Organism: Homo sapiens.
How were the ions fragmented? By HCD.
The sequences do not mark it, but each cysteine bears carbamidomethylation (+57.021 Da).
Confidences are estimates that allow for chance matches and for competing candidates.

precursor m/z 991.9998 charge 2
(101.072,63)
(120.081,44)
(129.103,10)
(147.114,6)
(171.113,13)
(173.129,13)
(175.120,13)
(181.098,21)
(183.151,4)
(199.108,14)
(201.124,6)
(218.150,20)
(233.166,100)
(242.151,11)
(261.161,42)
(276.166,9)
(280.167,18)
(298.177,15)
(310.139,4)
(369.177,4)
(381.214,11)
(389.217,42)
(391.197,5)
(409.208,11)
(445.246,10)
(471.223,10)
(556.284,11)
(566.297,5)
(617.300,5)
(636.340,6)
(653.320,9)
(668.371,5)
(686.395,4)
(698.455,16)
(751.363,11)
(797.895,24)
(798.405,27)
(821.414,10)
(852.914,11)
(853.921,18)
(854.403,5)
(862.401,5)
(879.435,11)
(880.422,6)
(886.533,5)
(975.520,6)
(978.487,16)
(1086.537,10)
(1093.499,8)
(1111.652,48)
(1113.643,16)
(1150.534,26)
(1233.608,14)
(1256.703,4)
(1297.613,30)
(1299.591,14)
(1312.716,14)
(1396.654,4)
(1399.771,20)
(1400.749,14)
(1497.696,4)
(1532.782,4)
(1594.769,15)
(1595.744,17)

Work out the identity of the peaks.
147.114 y(1) +K; 218.150 y(2) +A; 636.340 y(6); 751.363 y(7) +D; 879.435 y(8) +Q; 978.487 y(9) +V; 1093.499 y(10) +D; 1150.534 y(11) +G; 1297.613 y(12) +F; 1396.654 y(13) +V; 1497.696 y(14) +T; 1594.769 y(15) +P; 797.895 y(15)^2; 261.161 b(2) +FI; 389.217 b(3) +Q; 686.395 b(6) +PTV; 129.103 y(1)-H2O; 201.124 y(2)-NH3; 862.401 y(8)-NH3; 1086.537 y(11)-CH4SO; 1233.608 y(12)-CH4SO; 852.914 y(16)-H2O^2; 668.371 b(6)-H2O; 233.166 a(2); 171.113 internal-PT-CO; 181.098 internal-PT-H2O; 199.108 internal-PT; 242.151 internal-IQ; 280.167 internal-PTV-H2O; 298.177 internal-PTV; 445.246 internal-PTVF; 101.072 imm(Q); 120.081 imm(F)

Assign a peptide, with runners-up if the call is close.
FIQPTVFGDVQDGM[+15.9949]TIAK
Assignment confidence: 99%

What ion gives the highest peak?
The annotation at m/z 233.166 is a(2), which stands for the first 2 residues (FI), charge 1+, minus CO.

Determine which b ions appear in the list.
b2, b3 and b6.